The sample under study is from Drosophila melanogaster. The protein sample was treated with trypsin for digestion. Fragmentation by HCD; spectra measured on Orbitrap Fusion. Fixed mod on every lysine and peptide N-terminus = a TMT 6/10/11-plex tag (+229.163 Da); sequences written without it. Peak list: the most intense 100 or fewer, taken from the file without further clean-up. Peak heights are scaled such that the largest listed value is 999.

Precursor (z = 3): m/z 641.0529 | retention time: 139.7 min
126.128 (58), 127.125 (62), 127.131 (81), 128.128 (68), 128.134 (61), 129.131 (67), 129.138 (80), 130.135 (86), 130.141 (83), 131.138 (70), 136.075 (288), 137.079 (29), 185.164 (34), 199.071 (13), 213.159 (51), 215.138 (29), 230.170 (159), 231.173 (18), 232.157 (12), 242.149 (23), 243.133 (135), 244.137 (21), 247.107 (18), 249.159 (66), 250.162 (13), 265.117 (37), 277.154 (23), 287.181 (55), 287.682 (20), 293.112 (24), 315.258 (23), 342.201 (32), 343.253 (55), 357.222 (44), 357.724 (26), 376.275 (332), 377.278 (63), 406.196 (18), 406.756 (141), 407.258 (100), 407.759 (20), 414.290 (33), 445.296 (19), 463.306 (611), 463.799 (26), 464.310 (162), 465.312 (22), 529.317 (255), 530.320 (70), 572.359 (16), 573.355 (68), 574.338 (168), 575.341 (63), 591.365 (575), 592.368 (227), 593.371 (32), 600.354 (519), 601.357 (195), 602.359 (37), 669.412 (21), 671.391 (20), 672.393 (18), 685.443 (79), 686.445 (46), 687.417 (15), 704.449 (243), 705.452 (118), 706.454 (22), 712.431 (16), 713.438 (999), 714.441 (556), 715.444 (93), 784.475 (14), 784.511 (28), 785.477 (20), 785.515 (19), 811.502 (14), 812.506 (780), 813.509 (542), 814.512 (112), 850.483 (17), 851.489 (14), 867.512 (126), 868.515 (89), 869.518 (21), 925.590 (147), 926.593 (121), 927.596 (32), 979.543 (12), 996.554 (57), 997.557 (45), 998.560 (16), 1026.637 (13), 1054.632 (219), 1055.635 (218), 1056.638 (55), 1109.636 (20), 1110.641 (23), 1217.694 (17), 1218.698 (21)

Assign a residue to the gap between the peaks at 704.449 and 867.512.
Delta = 163.063; match: tyrosine (Y) (residue mass 163.063).

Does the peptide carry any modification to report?
No reportable modification.

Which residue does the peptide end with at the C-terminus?
It is lysine (K).

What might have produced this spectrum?
1) IADAIVLEYLQSK, 0.99

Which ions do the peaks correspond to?
  713.438 b5
  812.506 b6
  463.306 y2
  591.365 y3
  714.441 b5 isotope
  813.509 b6 isotope
  600.354 b4
  376.275 y1
  136.075 immonium Y
  529.317 b3
  704.449 y4
  592.368 y3 isotope
  1054.632 b8
  1055.635 b8 isotope
  601.357 b4 isotope
  574.338 y3-NH3
  464.310 y2 isotope
  230.170 tag ion
  925.590 b7
  243.133 LE internal
  867.512 y5
  926.593 b7 isotope
  705.452 y4 isotope
  814.512 b6 2nd isotope
  715.444 b5 2nd isotope
  868.515 y5 isotope
  130.135 reporter ion
  130.141 reporter ion
  127.131 reporter ion
  129.138 reporter ion
  685.443 a5
  131.138 reporter ion
  530.320 b3 isotope
  128.128 reporter ion
  573.355 y3-H2O
  129.131 reporter ion
  249.159 YL-CO internal
  575.341 y3-NH3 isotope
  377.278 y1 isotope
  127.125 reporter ion
  128.134 reporter ion
  126.128 reporter ion
  996.554 y6
  1056.638 b8 2nd isotope
  287.181 y3-H2O++
  343.253 b1
  213.159 IV internal
  686.445 a5 isotope
  997.557 y6 isotope
  265.117 EY-CO internal
  602.359 b4 2nd isotope
  185.164 IV-CO internal
  414.290 b2
  342.201 VLE internal
  593.371 y3 2nd isotope
  927.596 b7 2nd isotope
  215.138 LE-CO internal
  137.079 immonium Y isotope
  784.511 a6
  293.112 EY internal
  315.258 a1
  1110.641 y7 isotope
  242.149 LQ internal
  277.154 YL internal
  465.312 y2 2nd isotope
  706.454 y4 2nd isotope
  244.137 LE internal isotope
  1218.698 b9 isotope
  869.518 y5 2nd isotope
  1109.636 y7
  287.682 y3-H2O++ isotope
  445.296 y2-H2O
  785.515 a6 isotope
  406.196 LEY internal
  231.173 tag ion isotope
  850.483 y5-NH3
  1217.694 b9
  572.359 a4
  998.560 y6 2nd isotope
  687.417 y4-NH3
  851.489 y5-NH3 isotope
  1026.637 a8
  250.162 YL-CO internal isotope
  232.157 y2++

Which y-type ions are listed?
y1, y2, y3, y4, y5, y6 and y7.